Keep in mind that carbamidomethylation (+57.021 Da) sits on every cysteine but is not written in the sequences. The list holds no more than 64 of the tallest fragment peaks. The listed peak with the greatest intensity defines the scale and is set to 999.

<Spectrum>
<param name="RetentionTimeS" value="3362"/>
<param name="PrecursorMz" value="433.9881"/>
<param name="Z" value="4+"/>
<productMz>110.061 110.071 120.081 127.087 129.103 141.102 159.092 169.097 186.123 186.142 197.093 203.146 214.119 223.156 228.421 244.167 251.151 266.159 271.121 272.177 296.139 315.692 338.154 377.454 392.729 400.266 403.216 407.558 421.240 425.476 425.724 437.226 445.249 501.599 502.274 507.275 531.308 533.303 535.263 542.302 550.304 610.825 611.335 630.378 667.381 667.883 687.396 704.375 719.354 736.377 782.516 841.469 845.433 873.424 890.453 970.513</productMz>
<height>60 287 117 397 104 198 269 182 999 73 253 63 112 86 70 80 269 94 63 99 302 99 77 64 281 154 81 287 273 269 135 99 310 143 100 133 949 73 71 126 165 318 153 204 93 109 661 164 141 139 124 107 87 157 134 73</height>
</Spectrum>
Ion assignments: Imm-H 110.071, y1-18 129.103, Imm-W 159.092, a2 186.123, b2-17 197.093, b2 214.119, internal LH-28 223.156, y2 244.167, internal LH 251.151, y4(2+) 266.159, y5(2+) 315.692, y7(2+) 392.729, y3 400.266, y11(3+) 407.558, y8(2+) 421.240, y12(3+) 445.249, y13(3+) 507.275, y4 531.308, y10-18(2+) 533.303, y10(2+) 542.302, y11(2+) 610.825, y5 630.378, y12(2+) 667.381, y12(2+) isotope 667.883, y6 687.396, b13-18(2+) 736.377, y8 841.469, y9 970.513
Best hit: NVWLHLEGPGVMRPK
P(correct): 99%
Modifications: none; Elemental formula: C79H125N23O19S; Calculated mass: 1731.9243 Da; Error: -0.6 ppm; Bond coverage: 12 of 14; Protein match: Coagulation factor XIII A chain (F13a1, O08619); Location: 663-677; Organism: Rattus norvegicus; Stretches of unproven order: N1-V2, P14-K15

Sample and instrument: Organism(s): Rattus norvegicus. Sample details: material: decellularized polycaprolactone fiber reinforced biotube. Digest: trypsin. The fragmentation method was HCD, and the measurements were made on Orbitrap Fusion.